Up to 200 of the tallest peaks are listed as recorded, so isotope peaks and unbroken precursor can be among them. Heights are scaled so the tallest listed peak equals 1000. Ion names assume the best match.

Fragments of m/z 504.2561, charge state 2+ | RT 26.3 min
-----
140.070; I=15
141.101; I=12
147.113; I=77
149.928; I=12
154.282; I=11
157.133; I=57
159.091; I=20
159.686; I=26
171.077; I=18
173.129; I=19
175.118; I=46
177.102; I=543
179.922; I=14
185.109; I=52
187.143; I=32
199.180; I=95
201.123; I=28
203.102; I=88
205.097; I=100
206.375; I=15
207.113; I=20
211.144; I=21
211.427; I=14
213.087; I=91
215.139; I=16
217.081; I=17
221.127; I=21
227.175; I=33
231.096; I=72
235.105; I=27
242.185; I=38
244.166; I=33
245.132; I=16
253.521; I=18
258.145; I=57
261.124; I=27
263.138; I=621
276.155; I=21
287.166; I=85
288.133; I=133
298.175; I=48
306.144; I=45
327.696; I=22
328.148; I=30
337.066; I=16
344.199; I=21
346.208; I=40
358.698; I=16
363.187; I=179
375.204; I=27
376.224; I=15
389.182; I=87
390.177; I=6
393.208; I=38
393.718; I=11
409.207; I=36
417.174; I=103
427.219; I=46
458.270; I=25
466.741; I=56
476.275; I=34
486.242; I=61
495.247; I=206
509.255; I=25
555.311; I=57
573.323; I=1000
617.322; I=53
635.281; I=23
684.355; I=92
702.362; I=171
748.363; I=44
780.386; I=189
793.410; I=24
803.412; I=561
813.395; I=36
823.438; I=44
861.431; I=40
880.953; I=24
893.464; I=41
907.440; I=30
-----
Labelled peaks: 147.113 y1 +K | 276.155 y2 +E | 363.187 y3 +S | 476.275 y4 +L | 573.323 y5 +P | 287.166 y5^2 | 702.362 y6 +E | 803.412 y7 +T | 205.097 b2 +GF | 306.144 b3 +T | 258.145 y2-H2O | 555.311 y5-H2O | 684.355 y6-H2O | 393.208 y7-H2O^2 | 466.741 y8-H2O^2 | 288.133 b3-H2O | 417.174 b4-H2O | 177.102 a2 | 495.247 parent-H2O^2 | 173.129 int. LS-CO | 201.123 int. LS | 203.102 int. TE-CO | 211.144 int. PL | 213.087 int. TE-H2O | 217.081 int. SE | 231.096 int. TE | 298.175 int. PLS | 328.148 int. TEP | 427.219 int. EPLS
ID: GFTEPLSEK 0.99
Theoretical neutral mass: 1006.4971 Da
Error: +0.5 ppm
Matched intensity: 64%
Cleavages seen: 7 of 8
Neutral mass: 1006.498 Da

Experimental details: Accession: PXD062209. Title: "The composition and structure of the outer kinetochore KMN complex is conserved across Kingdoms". organism=Arabidopsis thaliana. Sample conditions: material: cell suspension culture; extract: GSrhino affinity purification, on-bead digest. The proteins had been digested by trypsin. For these measurements the instrument was Q Exactive.